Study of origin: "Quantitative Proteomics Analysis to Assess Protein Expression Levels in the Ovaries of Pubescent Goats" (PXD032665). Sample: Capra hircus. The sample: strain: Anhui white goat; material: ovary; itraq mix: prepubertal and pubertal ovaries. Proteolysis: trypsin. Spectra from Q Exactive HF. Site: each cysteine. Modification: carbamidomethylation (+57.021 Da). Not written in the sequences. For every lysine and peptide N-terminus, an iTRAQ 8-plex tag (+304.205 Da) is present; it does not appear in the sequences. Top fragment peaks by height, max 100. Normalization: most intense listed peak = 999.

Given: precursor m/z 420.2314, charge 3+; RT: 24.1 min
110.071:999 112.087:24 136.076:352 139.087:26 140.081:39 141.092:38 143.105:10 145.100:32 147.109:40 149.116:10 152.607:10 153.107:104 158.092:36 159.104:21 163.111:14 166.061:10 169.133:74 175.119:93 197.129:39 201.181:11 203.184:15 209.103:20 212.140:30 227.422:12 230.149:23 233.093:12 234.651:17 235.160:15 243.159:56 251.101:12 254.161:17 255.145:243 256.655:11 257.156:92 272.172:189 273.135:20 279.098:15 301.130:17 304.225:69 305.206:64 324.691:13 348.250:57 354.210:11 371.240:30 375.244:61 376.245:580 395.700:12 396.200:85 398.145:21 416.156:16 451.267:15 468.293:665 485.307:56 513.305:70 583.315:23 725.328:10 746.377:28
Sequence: AHYDPVPR [99%]
Modifications: only the fixed ones; Elemental formula: C50[13C]7H87N16[15N]O15; Calculated mass: 1257.6773 Da; Error: -3.9 ppm; Explained intensity: 83%; Bond coverage: 7 of 7; Measured neutral mass: 1257.672 Da; Order not fixed by the main ion series: none
Fragment annotation: Imm-H at 110.071 | Imm-R-NH3 at 112.087 | Imm-Y at 136.076 | y1-NH3+ at 158.092 | internal-PV-CO at 169.133 | y1+ at 175.119 | internal-PV at 197.129 | y4++ at 234.651 | internal-YD-CO at 251.101 | y2-H2O+ at 254.161 | y2-NH3+ at 255.145 | b2++ at 257.156 | y2+ at 272.172 | internal-HY-CO at 273.135 | internal-YD at 279.098 | internal-HY at 301.130 | a1+ at 348.250 | y3-NH3+ at 354.210 | y3+ at 371.240 | b1+ at 376.245 | b4++ at 396.200 | internal-HYD at 416.156 | y4-NH3+ at 451.267 | y4+ at 468.293 | a2+ at 485.307 | b2+ at 513.305 | y5+ at 583.315 | y6+ at 746.377